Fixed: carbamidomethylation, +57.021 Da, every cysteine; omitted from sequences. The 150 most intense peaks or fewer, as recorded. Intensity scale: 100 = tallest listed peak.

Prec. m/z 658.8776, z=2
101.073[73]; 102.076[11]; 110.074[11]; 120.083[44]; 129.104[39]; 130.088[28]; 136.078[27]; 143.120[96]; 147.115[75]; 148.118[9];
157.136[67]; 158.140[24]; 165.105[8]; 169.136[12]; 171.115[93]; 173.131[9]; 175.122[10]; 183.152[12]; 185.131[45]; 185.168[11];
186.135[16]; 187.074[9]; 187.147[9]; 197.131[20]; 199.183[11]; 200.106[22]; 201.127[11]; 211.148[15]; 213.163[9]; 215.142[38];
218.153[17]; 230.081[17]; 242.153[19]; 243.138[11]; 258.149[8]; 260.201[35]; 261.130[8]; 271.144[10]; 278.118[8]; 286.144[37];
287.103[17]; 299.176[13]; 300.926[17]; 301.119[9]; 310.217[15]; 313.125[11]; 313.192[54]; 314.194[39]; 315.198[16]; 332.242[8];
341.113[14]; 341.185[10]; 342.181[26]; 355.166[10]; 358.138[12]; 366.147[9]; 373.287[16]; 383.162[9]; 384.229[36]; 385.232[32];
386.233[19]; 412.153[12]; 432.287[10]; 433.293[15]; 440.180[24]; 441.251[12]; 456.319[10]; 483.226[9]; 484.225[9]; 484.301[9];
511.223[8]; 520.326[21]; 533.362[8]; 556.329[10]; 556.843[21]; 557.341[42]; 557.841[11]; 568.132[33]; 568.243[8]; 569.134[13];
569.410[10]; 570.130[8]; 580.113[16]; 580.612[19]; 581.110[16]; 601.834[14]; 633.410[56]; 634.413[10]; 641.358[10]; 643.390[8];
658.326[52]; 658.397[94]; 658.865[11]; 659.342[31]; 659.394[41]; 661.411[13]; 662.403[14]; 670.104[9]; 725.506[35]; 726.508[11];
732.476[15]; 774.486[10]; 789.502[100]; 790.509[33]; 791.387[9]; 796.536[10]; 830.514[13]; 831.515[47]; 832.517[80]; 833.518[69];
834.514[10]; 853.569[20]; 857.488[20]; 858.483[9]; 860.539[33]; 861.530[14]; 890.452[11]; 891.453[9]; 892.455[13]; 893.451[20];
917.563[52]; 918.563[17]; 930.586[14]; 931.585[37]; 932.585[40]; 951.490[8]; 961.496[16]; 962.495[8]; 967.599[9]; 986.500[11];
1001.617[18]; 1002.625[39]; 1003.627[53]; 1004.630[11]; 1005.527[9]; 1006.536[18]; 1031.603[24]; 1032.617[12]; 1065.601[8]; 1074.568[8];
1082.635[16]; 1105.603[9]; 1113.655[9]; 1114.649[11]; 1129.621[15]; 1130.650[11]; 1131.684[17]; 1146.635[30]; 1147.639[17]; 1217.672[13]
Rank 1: VADNGAGVLM[Oxidation]IIK
Estimated confidence: 99%
Theoretical neutral mass: 1315.7170 Da | Bond coverage: 12 of 12 | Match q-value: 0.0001 | Precursor neutral mass: 1315.741 Da
What each peak is: 129.104 -> y1-18, 130.088 -> y1-17, 143.120 -> a2, 147.115 -> y1, 148.118 -> y1 M+1, 171.115 -> b2, 258.149 -> a3, 260.201 -> y2, 286.144 -> b3, 287.103 -> internal-DNG, 301.119 -> internal-ADN, 373.287 -> y3, 383.162 -> b4-17, 440.180 -> b5-17, 511.223 -> b6-17, 520.326 -> y4, 568.243 -> b7-17, 569.410 -> y5-64, 633.410 -> y5, 634.413 -> y5 M+1, 725.506 -> y7-64, 726.508 -> y7-64 M+1, 732.476 -> y6, 789.502 -> y7, 790.509 -> y7 M+1, 796.536 -> y8-64, 860.539 -> y8, 917.563 -> y9, 918.563 -> y9 M+1, 1031.603 -> y10, 1082.635 -> y11-64, 1146.635 -> y11, 1147.639 -> y11 M+1, 1217.672 -> y12

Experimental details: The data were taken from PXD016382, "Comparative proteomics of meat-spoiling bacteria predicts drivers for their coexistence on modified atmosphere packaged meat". Recorded for this sample: material: bacterial cells; medium: meat simulation medium; time: exponential growth phase. The peptides result from digestion with trypsin. Instrument: Q Exactive HF-X, HCD.